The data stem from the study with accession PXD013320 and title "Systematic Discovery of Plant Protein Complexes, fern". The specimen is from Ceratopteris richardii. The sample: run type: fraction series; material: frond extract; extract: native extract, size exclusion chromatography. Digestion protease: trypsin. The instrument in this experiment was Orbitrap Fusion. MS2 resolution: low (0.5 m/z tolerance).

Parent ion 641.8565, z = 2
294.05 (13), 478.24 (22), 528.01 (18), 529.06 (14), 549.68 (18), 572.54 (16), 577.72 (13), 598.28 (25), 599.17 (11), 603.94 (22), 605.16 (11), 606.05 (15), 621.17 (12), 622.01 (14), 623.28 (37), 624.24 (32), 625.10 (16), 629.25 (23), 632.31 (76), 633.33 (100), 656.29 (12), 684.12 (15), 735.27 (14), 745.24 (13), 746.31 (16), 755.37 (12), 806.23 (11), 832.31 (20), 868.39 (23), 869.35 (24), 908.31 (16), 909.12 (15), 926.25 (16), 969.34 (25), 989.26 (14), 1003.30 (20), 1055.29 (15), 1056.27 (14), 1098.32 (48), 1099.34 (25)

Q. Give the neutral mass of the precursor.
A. Taking the proton mass 1.00728 off the m/z and then multiplying by 2 gives 1281.698 Da.

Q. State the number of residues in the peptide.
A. 11 residues.

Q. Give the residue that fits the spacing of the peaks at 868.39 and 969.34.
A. With a residue mass of 101.05, threonine (T) matches the gap of 100.95.

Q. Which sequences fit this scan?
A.
1) AIETNLYALFK | 99%

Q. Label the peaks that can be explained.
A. [(1098.32, "y_9"), (969.34, "y_8"), (1099.34, "y_9 isotope"), (868.39, "y_7"), (478.24, "y_4"), (549.68, "y_9 2+"), (989.26, "b_9"), (294.05, "y_2")]

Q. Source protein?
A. Damage-control phosphatase ARMT1-like metal-binding domain-containing protein (KP509_35G063300, A0A8T2QG59), residues 326 to 336 (not unique: other genes encoding it, 1).

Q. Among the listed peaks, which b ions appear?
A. b9.